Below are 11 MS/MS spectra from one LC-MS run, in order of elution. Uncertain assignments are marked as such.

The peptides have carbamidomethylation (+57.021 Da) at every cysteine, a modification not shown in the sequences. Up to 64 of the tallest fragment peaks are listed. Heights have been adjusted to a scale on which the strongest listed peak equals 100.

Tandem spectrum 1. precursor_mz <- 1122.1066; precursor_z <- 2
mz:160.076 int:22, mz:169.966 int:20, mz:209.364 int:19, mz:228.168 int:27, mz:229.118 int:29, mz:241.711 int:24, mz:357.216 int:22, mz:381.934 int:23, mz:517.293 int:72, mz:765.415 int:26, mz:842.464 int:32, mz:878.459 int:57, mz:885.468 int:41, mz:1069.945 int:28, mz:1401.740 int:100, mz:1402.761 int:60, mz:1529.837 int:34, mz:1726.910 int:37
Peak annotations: 228.17 internal-VK; 229.12 b2; 517.29 y5; 765.42 y14(2+); 842.46 b7; 885.47 y8-H2O; 1401.74 y13; 1529.84 y14; 1726.91 b15
Plausible peptides:
1. VEVKEEKPSVSKEEKPSVSK: about even

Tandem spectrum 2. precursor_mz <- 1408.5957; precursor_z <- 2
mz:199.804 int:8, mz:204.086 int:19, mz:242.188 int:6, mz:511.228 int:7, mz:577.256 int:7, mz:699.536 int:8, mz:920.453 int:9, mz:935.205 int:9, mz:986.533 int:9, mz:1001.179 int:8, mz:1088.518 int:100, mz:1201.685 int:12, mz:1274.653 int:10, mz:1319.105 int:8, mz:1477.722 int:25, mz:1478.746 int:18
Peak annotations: 1477.72 y13
Plausible peptides:
1. CIPDDDEDSYEIFEPPESTVMATR: about even

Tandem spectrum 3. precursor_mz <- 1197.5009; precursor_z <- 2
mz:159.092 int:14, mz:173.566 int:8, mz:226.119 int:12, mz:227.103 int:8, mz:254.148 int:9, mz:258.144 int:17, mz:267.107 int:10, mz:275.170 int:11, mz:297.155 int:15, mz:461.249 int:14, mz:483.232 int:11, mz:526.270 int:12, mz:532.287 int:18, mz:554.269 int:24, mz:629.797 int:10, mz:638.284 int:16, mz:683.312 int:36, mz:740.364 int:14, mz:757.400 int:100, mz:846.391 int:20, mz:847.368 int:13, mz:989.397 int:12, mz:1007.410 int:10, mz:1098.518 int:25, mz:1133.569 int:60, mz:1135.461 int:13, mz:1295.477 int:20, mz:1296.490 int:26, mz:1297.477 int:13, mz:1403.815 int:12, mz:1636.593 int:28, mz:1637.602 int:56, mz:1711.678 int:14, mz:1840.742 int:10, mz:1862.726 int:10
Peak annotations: 159.09 imm W; 226.12 internal-PQ; 227.10 internal-PE; 254.15 b3; 258.14 y2-NH3; 267.11 internal-HE; 275.17 y2; 297.16 internal-PQA; 461.25 y3; 483.23 internal-PQAW; 532.29 y4; 554.27 b5; 683.31 b6; 740.36 y6-NH3; 757.40 y6; 1098.52 y9; 1135.46 b9; 1295.48 b10; 1296.49 b10 M+1; 1636.59 b13; 1637.60 b13 M+1
Plausible peptides:
1. GPVYHEYCECPEDPQAWQK picked at isotope +1: highly likely

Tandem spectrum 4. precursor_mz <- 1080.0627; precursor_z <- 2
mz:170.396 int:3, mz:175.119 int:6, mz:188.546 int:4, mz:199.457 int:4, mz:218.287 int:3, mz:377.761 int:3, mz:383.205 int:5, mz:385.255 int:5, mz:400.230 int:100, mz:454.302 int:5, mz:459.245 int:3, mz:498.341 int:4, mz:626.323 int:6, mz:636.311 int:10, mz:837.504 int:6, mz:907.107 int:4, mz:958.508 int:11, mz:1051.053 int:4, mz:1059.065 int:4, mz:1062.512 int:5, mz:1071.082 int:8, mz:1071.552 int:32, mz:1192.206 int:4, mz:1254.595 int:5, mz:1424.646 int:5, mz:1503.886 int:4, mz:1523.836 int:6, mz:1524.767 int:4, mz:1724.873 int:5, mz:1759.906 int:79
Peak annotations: 175.12 y1; 383.21 b3-NH3; 400.23 b3; 626.32 b5; 636.31 y5; 1071.55 parent-NH3(2+); 1523.84 b13; 1724.87 b15; 1759.91 y15
Plausible peptides:
1. RKDPELWGSVLLESNPYR: highly likely

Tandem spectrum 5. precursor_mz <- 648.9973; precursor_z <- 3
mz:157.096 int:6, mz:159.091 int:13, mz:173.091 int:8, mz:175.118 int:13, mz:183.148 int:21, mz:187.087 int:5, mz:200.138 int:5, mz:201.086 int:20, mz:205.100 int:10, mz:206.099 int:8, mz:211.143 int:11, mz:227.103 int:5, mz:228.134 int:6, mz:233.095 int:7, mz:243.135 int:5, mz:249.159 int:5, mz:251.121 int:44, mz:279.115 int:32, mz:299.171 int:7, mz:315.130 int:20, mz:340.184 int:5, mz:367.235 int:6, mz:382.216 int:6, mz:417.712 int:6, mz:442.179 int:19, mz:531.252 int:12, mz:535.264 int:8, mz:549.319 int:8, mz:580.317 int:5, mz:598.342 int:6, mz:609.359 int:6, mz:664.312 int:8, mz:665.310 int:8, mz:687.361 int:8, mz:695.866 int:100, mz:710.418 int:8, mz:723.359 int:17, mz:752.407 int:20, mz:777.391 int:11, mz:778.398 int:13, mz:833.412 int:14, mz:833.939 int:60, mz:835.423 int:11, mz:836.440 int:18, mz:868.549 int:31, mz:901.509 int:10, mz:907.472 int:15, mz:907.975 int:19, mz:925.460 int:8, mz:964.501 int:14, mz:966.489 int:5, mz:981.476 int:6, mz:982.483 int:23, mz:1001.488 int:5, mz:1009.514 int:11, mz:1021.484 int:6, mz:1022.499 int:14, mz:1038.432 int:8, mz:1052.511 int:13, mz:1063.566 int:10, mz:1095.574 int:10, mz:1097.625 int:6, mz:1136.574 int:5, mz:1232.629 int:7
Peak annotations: 175.12 y1; 251.12 a2; 279.12 b2; 382.22 internal-PQR; 442.18 b3; 664.31 b10(2+); 695.87 y12(2+); 752.41 y13(2+); 833.94 y14(2+); 907.47 y15(2+); 907.98 y15(2+) M+1; 1009.51 y9
Plausible peptides:
1. MFYIPQRPYMSVGSLR: highly likely

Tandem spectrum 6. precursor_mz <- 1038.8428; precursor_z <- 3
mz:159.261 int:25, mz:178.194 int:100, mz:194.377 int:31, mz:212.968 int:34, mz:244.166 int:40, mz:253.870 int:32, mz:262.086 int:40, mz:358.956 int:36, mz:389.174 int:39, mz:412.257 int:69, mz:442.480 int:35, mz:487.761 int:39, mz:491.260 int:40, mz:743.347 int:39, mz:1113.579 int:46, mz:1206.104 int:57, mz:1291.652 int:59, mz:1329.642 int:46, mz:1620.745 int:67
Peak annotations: 262.09 b2; 491.26 y4; 743.35 y6; 1113.58 y10; 1291.65 y24(2+)
Plausible peptides:
1. M[Oxidation]NGTLTAVESFLTIHSGPEGLSIHDGTWK: about even

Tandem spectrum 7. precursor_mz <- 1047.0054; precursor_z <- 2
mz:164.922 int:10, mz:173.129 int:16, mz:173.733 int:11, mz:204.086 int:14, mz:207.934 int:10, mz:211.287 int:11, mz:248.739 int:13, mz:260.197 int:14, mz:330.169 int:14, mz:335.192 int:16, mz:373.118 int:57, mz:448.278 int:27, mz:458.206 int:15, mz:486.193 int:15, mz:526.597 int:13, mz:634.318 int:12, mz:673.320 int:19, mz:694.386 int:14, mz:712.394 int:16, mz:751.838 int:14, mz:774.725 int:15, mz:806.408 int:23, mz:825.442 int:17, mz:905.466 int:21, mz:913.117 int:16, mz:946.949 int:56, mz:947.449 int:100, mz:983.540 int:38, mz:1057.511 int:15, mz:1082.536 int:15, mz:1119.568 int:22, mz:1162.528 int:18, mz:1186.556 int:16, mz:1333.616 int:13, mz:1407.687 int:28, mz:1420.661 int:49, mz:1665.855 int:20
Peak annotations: 173.13 a2; 260.20 y2; 373.12 internal-PCD; 458.21 b4; 634.32 y6; 806.41 y8; 905.47 y9; 946.95 y17(2+); 947.45 y17(2+) M+1; 1119.57 y11; 1407.69 y13
Plausible peptides:
1. SLPCDICKDVVTAAGDMLK: highly likely

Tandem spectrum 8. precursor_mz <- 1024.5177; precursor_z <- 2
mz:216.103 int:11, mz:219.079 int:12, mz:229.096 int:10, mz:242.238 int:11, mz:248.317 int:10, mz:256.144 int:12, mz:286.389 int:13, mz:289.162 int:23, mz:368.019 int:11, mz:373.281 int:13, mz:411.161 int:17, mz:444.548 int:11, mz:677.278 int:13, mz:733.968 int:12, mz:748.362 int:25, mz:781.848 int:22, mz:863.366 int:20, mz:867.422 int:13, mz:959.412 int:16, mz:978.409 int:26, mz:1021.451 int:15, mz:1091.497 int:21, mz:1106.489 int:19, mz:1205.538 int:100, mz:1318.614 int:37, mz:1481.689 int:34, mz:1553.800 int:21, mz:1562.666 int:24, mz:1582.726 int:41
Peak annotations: 373.28 y3; 411.16 b5; 677.28 b7-NH3; 781.85 b14(2+); 959.41 b9; 1106.49 b10; 1205.54 b11; 1562.67 b14
Plausible peptides:
1. [Gln->pyro-Glu]-QAGGNPWHQFVENNLILK: highly likely
Likely also present: DMGYTYLNIDDCWIGGR (2+, m/z 1024.94): 289.16 y3; 978.41 y8; 1091.50 y9; 1318.61 y11; 1481.69 y12; 1582.73 y13

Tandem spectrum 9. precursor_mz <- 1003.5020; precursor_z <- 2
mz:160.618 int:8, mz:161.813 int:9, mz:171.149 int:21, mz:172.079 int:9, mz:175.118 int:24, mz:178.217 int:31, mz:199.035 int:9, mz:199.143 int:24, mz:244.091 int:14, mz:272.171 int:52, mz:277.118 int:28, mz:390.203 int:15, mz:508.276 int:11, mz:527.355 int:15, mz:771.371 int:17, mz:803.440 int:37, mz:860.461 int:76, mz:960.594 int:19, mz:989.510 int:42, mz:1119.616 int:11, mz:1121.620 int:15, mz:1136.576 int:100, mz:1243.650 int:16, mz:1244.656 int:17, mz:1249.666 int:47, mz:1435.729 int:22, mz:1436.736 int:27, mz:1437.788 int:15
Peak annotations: 171.15 a2; 175.12 y1; 199.14 b2; 244.09 internal-AGD; 272.17 y2; 277.12 internal-FE; 390.20 internal-LFE; 803.44 y7; 860.46 y8; 989.51 y9; 1136.58 y10; 1249.67 y11; 1435.73 y12; 1436.74 y12 M+1
Plausible peptides:
1. VVAGDEWLFEGPGTYIPR: almost certain

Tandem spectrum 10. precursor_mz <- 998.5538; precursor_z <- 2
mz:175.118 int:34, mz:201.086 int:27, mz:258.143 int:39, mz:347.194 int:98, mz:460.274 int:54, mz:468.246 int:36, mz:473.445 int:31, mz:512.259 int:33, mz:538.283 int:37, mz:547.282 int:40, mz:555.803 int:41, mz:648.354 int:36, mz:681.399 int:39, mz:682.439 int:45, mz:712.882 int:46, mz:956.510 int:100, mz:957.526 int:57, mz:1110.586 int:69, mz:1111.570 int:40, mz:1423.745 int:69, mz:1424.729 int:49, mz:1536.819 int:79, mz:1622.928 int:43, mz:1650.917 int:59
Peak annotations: 201.09 internal-AE; 258.14 y2-H2O; 347.19 y3; 460.27 y4; 468.25 internal-PGLAE; 547.28 b9-NH3(2+); 555.80 b9(2+); 682.44 b5; 956.51 b7; 1110.59 b9; 1423.75 b12; 1536.82 b13
Plausible peptides:
1. RWLLLCNPGLAELIAEK: highly likely

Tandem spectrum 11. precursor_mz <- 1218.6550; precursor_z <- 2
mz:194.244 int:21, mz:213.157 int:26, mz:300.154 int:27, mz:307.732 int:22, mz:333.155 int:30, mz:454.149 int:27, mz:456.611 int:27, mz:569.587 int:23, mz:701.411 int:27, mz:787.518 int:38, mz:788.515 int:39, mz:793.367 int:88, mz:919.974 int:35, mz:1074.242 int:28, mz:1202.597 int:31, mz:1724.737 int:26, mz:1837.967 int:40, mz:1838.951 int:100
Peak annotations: 213.16 b2; 701.41 y5; 1837.97 y16
Plausible peptides:
1. VLVTSVPHAMTGSDVLQWIVQR: about even

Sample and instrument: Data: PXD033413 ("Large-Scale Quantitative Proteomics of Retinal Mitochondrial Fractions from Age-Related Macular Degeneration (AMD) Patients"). The biological material was derived from Homo sapiens. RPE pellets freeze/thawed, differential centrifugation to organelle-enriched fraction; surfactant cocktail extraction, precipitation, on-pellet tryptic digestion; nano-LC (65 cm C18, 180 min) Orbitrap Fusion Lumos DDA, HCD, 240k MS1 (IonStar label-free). The sample: material: retinal pigment epithelium, organelle-enriched fraction; clinical group: early AMD (Minnesota Grading System stage 2). The proteins had been digested by trypsin. Instrument used: Orbitrap Fusion Lumos.